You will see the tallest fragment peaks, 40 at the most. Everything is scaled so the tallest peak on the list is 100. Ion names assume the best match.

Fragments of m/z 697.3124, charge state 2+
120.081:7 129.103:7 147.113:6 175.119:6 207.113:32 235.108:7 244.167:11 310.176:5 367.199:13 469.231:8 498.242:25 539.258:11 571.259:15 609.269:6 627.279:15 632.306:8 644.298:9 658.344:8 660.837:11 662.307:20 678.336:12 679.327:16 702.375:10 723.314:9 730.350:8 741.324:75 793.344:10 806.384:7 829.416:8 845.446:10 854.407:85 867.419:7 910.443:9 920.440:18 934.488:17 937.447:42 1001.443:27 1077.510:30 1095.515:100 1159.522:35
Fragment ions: 147.113 = y1 | 310.176 = y2 | 367.199 = y3 | 498.242 = y4 | 627.279 = y5 | 741.324 = y6 | 854.407 = y7 | 1001.443 = y8 | 1159.522 = y10 | 235.108 = b2 | 129.103 = y1-H2O | 609.269 = y5-H2O | 723.314 = y6-H2O | 937.447 = y8-CH4SO | 1095.515 = y10-CH4SO | 571.259 = y10-H2O^2 | 207.113 = a2 | 120.081 = imm F
Candidate peptides:
* SFGTM[Oxidation]INEMGYK (confidence 99%)
Calculated mass: 1392.6054 Da; Mass error: +3.5 ppm; Bond coverage: 9 of 11; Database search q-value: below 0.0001; Source protein: Phosphate carrier protein, putative (BN1205_029620, B9PRN1); Location: 424-435; Species: Toxoplasma gondii; Observed mass: 1392.610 Da

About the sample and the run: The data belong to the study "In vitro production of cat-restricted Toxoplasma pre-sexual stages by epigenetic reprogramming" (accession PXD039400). Species in the dataset: Homo sapiens and Toxoplasma gondii RH. The sample: strain: RH AP2XII-1 mAID / AP2XI-2 mAID; material: infected human foreskin fibroblast cells; genotype: AP2XII-1 and AP2XI-2 conditional double knockdown (auxin-inducible degron); treatment: indole-3-acetic acid (AP2 depletion); time: 48 h; medium: DMEM with 10% fetal bovine serum. Digest: trypsin. Acquired on Q Exactive HF.